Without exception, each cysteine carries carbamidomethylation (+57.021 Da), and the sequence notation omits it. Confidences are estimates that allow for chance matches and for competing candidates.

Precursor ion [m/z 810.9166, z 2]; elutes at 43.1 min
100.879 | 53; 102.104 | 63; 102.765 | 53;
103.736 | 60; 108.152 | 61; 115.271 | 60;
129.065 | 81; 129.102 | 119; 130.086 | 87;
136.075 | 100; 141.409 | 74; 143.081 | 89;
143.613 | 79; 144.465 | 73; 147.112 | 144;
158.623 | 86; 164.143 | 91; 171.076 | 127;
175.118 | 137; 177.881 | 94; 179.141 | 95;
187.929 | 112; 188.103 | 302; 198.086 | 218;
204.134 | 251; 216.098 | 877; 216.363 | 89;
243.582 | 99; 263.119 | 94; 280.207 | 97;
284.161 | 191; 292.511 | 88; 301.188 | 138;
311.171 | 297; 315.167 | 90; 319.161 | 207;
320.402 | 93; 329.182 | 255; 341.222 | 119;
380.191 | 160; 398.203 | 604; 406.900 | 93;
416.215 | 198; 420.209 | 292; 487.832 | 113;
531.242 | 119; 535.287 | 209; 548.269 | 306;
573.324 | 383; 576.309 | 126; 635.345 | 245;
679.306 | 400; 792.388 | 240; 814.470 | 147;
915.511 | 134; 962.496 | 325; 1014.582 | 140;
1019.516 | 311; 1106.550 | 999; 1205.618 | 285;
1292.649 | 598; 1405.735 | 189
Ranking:
- NTLSVSGGLLMQTN[+0.9840]GK, firm, 99%
Mods: deamidation on N14 | Formula: C67H117N19O25S | Precursor error: -0.1 ppm | Intensity explained: 65% | Bonds covered: 13 of 15
Ion assignments:
129.102  y1-H2O
130.086  y1-NH3
147.112  y1
188.103  a2
198.086  b2-H2O
204.134  y2
216.098  b2
301.188  a3
311.171  b3-H2O
315.167  SGGL internal
319.161  y3
329.182  b3
398.203  b4-H2O
416.215  b4
420.209  y4
531.242  y5-NH3
548.269  y5
679.306  y6
792.388  y7
962.496  y9
1019.516  y10
1106.550  y11
1205.618  y12
1292.649  y13
1405.735  y14

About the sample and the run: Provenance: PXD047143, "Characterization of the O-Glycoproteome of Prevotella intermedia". Taxonomy: Prevotella intermedia ATCC 25611 = DSM 20706. The sample: strain: ATCC 25611. Proteolysis: trypsin. Note that the instrument was Orbitrap Fusion Lumos.